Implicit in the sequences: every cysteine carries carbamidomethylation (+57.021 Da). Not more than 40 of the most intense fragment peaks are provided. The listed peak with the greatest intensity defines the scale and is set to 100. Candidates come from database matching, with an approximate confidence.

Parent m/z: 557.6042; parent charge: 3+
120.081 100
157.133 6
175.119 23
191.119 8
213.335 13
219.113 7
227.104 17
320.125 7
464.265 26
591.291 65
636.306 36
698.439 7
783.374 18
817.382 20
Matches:
- RFATDPEAFGDAFAR 0.90
Modifications: none | Molecular formula: C75H107N21O23 | Theoretical neutral mass: 1669.7849 Da | Mass error: +3.5 ppm | Intensity explained: 93% | Backbone bonds with an ion: 6 of 14 | Residues whose order the peaks leave open: R1-D5, P6-E7, G10-D11, A12-A14
What each peak is:
120.081 100 imm(F)
157.133 6 ?
175.119 23 y1
191.119 8 int(FA-CO)
213.335 13 ?
219.113 7 int(FA)
227.104 17 int(PE)
320.125 7 int(FGD)
464.265 26 y4
591.291 65 b5
636.306 36 y6
698.439 7 ?
783.374 18 y7
817.382 20 b7

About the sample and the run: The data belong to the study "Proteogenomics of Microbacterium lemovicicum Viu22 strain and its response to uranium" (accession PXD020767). organism=Microbacterium sp. LEw-1055. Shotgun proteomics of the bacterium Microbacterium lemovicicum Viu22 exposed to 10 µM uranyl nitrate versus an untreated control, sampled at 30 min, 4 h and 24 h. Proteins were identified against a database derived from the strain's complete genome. Recorded for this sample: strain: Viu22. Digested with trypsin. Source instrument: Q Exactive HF.